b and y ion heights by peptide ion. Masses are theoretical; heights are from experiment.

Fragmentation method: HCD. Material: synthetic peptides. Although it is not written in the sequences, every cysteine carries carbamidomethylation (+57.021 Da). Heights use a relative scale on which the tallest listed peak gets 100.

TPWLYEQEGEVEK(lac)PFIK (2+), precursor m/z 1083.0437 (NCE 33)
147.113	24	y(1)
199.108	22	b(2)
260.197	20	y(2)
385.187	59	b(3)
407.265	7	y(3)
498.271	30	b(4)
504.318	100	y(4)
661.334	11	b(5)
704.434	30	y(5)
790.377	9	b(6)
833.477	15	y(6)
932.545	10	y(7)
1047.478	10	b(8)
1061.588	8	y(8)
1118.609	19	y(9)
1233.542	9	b(10)
1247.652	9	y(10)
1332.611	10	b(11)
1504.753	29	y(12)
1667.816	17	y(13)
1780.900	13	y(14)

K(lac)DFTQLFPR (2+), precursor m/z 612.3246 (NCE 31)
175.119	81	y(1)
272.172	100	y(2)
316.150	62	b(2)
330.695	4	y(5)^2
381.219	7	y(6)^2
403.208	10	b(6)^2
419.240	41	y(3)
463.219	42	b(3)
512.267	1	y(8)^2
532.324	22	y(4)
660.383	33	y(5)
692.325	2	b(5)
761.430	29	y(6)
908.499	74	y(7)
952.477	5	b(7)
1023.526	53	y(8)
1049.530	14	b(8)

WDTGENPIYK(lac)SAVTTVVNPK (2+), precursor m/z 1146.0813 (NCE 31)
147.113	27	y(1)
244.166	73	y(2)
302.114	19	b(2)
358.208	65	y(3)
403.161	23	b(3)
457.277	22	y(4)
460.183	2	b(4)
508.293	2	y(10)^2
556.345	19	y(5)
589.225	24	b(5)
689.882	11	y(12)^2
703.268	33	b(6)
717.830	2	b(12)^2
758.441	36	y(7)
767.365	1	b(13)^2
794.951	18	y(14)^2
800.321	6	b(7)
851.972	8	y(15)^2
857.509	16	y(8)
916.494	1	y(16)^2
928.546	34	y(9)
967.481	2	b(17)^2
995.528	8	y(18)^2
1015.578	100	y(10)
1076.468	9	b(9)
1215.694	47	y(11)
1276.584	11	b(10)
1363.616	4	b(11)
1378.758	92	y(12)
1434.654	2	b(12)
1491.842	10	y(13)
1533.722	4	b(13)
1588.895	56	y(14)
1634.770	1	b(14)
1702.937	9	y(15)
1735.817	1	b(15)
1834.886	2	b(16)

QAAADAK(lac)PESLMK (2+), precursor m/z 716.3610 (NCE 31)
147.113	25	y(1)
200.103	6	b(2)
271.140	4	b(3)
278.153	1	y(2)
342.177	5	b(4)
452.744	1	y(7)^2
457.204	13	b(5)
478.269	100	y(4)
521.246	1	b(10)^2
528.241	89	b(6)
581.295	3	y(10)^2
652.332	1	y(12)^2
728.357	1	b(7)
825.410	1	b(8)
904.481	94	y(7)
954.453	1	b(9)
975.518	45	y(8)
1090.545	20	y(9)
1154.569	1	b(11)
1161.582	4	y(10)

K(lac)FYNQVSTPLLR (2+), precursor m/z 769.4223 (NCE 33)
175.119	19	y(1)
288.203	4	y(2)
348.192	44	b(2)
401.287	1	y(3)
457.277	1	y(8)^2
498.340	38	y(4)
511.255	30	b(3)
599.388	20	y(5)
625.298	8	b(4)
686.420	77	y(6)
753.357	9	b(5)
785.488	59	y(7)
852.425	3	b(6)
913.547	34	y(8)
1027.589	61	y(9)
1190.653	100	y(10)
1337.721	20	y(11)

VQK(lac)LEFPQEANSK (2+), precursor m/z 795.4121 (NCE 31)
147.113	33	y(1)
228.134	47	b(2)
234.145	4	y(2)
348.188	24	y(3)
409.226	2	b(6)^2
419.225	22	y(4)
428.250	100	b(3)
541.334	7	b(4)
548.267	21	y(5)
670.377	11	b(5)
676.326	6	y(6)
678.843	3	b(11)^2
745.878	4	y(12)^2
773.379	87	y(7)
914.498	1	b(7)
920.447	26	y(8)
1049.490	28	y(9)
1162.574	62	y(10)
1171.599	1	b(9)
1362.690	24	y(11)

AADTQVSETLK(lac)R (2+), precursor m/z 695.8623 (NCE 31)
143.081	18	b(2)
175.119	60	y(1)
258.108	32	b(3)
359.156	15	b(4)
375.235	12	y(2)
487.215	13	b(5)
488.319	7	y(3)
567.312	4	y(9)^2
586.283	10	b(6)
589.367	20	y(4)
718.409	13	y(5)
802.358	4	b(8)
805.441	100	y(6)
904.510	49	y(7)
1032.568	18	y(8)
1133.616	5	y(9)
1248.643	5	y(10)

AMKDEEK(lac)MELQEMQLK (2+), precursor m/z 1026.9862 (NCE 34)
147.113	49	y(1)
260.197	41	y(2)
331.180	10	b(3)
388.255	24	y(3)
446.207	61	b(4)
519.296	71	y(4)
575.249	34	b(5)
648.339	56	y(5)
703.321	24	b(11)^2
704.292	27	b(6)
767.842	23	b(12)^2
776.397	43	y(6)
833.362	21	b(13)^2
889.481	49	y(7)
904.408	47	b(7)
925.947	35	y(14)^2
1018.524	57	y(8)
1035.448	36	b(8)
1149.564	100	y(9)
1164.491	35	b(9)
1277.575	25	b(10)
1349.680	62	y(10)
1405.634	13	b(11)
1478.723	33	y(11)
1534.676	10	b(12)
1607.766	29	y(12)
1722.792	52	y(13)

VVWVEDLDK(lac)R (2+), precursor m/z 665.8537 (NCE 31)
175.119	33	y(1)
199.144	32	b(2)
375.235	53	y(2)
385.223	31	b(3)
424.211	8	y(6)^2
484.292	4	b(4)
490.262	9	y(3)
566.785	1	y(8)^2
603.346	16	y(4)
616.320	1	y(9)^2
718.373	30	y(5)
728.361	1	b(6)
847.416	100	y(6)
946.484	52	y(7)
956.472	2	b(8)
1132.563	57	y(8)
1231.632	1	y(9)

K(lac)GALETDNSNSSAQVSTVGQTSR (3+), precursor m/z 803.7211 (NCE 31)
175.119	9	y(1)
258.145	8	b(2)
262.151	7	y(2)
329.182	30	b(3)
363.199	13	y(3)
418.217	2	y(8)^2
442.266	11	b(4)
451.217	1	b(8)^2
467.751	1	y(9)^2
491.257	9	y(4)
494.733	3	b(9)^2
531.781	1	y(10)^2
548.279	71	y(5)
551.754	2	b(10)^2
571.309	17	b(5)
595.270	9	b(11)^2
638.786	2	b(12)^2
647.347	22	y(6)
654.331	4	y(13)^2
672.356	8	b(6)
674.305	1	b(13)^2
738.334	1	b(14)^2
748.395	26	y(7)
787.383	18	b(7)
787.868	5	b(15)^2
835.427	100	y(8)
869.404	1	y(17)^2
901.426	7	b(8)
934.495	38	y(9)
984.449	1	y(19)^2
988.458	5	b(9)
1062.554	18	y(10)
1074.506	1	b(21)^2
1076.509	1	y(21)^2
1102.501	3	b(10)
1133.591	7	y(11)
1189.533	5	b(11)
1220.623	3	y(12)
1276.565	1	b(12)
1307.655	3	y(13)
1347.602	2	b(13)
1421.698	1	y(14)
1475.661	2	b(14)
1508.730	1	y(15)
1574.729	1	b(15)
1661.761	1	b(16)